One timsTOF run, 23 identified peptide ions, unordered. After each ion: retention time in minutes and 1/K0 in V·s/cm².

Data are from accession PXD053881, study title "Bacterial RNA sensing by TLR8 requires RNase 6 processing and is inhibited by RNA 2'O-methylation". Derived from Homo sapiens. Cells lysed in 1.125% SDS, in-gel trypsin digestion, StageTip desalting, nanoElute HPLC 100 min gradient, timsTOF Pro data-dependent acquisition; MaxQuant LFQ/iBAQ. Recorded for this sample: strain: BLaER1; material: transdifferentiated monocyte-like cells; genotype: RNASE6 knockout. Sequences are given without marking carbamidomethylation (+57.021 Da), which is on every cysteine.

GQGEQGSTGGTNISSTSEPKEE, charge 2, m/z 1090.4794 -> 1/K0 1.144, RT 15.1 min
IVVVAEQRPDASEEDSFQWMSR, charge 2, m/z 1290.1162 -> 1/K0 1.377, RT 68.0 min
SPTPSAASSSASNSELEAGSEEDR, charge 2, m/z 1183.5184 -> 1/K0 1.208, RT 26.8 min
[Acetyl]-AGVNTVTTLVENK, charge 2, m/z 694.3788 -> 1/K0 0.987, RT 52.4 min
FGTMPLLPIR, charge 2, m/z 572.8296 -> 1/K0 0.862, RT 76.4 min
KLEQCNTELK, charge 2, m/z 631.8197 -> 1/K0 0.924, RT 7.9 min
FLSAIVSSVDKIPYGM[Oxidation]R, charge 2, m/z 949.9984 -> 1/K0 1.221, RT 73.9 min
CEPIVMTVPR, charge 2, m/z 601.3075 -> 1/K0 0.921, RT 48.0 min
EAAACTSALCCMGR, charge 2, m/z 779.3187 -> 1/K0 1.005, RT 32.6 min
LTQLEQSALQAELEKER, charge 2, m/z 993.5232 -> 1/K0 1.260, RT 57.1 min
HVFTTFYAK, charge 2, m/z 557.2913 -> 1/K0 0.901, RT 29.8 min
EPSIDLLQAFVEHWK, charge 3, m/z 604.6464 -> 1/K0 0.865, RT 90.6 min
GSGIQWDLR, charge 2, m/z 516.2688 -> 1/K0 0.840, RT 49.2 min
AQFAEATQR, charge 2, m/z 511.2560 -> 1/K0 0.845, RT 10.5 min
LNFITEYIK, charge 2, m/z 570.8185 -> 1/K0 0.901, RT 73.0 min
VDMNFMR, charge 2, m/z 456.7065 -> 1/K0 0.796, RT 44.8 min
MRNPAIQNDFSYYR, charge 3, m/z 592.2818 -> 1/K0 0.837, RT 45.2 min
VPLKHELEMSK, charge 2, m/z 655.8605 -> 1/K0 0.955, RT 15.0 min
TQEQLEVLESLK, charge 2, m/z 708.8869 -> 1/K0 1.007, RT 66.6 min
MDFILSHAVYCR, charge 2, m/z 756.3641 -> 1/K0 1.050, RT 63.6 min
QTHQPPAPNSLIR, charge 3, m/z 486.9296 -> 1/K0 0.732, RT 23.3 min
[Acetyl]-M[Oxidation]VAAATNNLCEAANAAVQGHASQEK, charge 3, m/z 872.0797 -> 1/K0 1.032, RT 36.4 min
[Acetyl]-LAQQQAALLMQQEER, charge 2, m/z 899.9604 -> 1/K0 1.096, RT 64.8 min